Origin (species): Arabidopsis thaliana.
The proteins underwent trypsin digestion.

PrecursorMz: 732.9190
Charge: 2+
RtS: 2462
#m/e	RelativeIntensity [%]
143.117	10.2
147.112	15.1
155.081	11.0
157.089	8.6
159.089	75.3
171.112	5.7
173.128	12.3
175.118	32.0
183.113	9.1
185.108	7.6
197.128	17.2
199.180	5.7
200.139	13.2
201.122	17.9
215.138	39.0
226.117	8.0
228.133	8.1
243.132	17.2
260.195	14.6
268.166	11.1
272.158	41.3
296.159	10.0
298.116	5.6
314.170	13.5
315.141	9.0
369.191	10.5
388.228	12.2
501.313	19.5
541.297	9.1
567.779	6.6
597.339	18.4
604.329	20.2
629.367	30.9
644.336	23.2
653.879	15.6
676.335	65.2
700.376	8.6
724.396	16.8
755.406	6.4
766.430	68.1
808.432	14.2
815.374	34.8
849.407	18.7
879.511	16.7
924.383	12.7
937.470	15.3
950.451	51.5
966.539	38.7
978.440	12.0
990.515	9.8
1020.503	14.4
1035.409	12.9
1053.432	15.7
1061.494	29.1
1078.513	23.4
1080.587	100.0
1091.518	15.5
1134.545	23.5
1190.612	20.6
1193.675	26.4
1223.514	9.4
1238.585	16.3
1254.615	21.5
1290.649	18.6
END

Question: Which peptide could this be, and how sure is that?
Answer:
#1 SALINSIHQIAAAR, 99%

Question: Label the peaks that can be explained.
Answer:
  175.12 y1
  272.16 b3
  388.23 y4
  501.31 y5
  597.34 y11++
  629.37 y6
  653.88 y12++
  724.40 prec-NH3++
  766.43 y7
  879.51 y8
  966.54 y9
  1080.59 y10
  1193.68 y11

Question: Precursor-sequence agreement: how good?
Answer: Referenced to the computed m/z of 732.9177, the error is +1.8 ppm.

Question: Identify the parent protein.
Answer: Short integuments 2, mitochondrial (SIN2, Q8L607), residues 150 to 163; number of other genes with the same peptide: 2.

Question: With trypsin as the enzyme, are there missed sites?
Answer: No missed cleavages.